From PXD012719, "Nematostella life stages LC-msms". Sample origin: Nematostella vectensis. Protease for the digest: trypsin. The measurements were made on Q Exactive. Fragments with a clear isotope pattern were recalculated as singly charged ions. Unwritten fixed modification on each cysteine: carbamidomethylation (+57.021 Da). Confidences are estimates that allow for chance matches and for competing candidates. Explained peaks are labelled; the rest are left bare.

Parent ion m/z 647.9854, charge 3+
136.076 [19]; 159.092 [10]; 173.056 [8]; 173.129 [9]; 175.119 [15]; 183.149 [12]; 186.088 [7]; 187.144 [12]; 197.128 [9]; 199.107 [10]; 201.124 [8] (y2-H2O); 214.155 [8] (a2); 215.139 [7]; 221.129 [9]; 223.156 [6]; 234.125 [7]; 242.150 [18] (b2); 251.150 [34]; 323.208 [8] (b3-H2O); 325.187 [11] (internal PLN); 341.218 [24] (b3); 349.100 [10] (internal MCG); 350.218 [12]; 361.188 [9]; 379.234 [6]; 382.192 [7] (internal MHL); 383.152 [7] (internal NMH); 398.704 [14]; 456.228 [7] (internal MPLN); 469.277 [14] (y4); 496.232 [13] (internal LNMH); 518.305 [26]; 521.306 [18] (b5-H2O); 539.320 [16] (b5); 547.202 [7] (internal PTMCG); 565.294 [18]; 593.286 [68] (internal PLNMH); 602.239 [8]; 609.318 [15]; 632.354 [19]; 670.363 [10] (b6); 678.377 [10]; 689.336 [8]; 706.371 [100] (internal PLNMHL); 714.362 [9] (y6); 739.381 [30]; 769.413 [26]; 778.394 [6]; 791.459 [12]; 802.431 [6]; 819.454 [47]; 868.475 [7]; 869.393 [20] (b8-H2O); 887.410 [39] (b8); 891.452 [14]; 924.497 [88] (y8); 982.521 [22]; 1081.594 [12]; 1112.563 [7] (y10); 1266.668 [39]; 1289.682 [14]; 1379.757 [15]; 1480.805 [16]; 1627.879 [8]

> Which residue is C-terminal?
That is serine (S).

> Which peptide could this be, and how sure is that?
QLVPTMCGMPLNMHLIS (prob. 0.99)

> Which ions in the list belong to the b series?
b2, b3, b5, b6 and b8.

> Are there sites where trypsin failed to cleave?
No, none.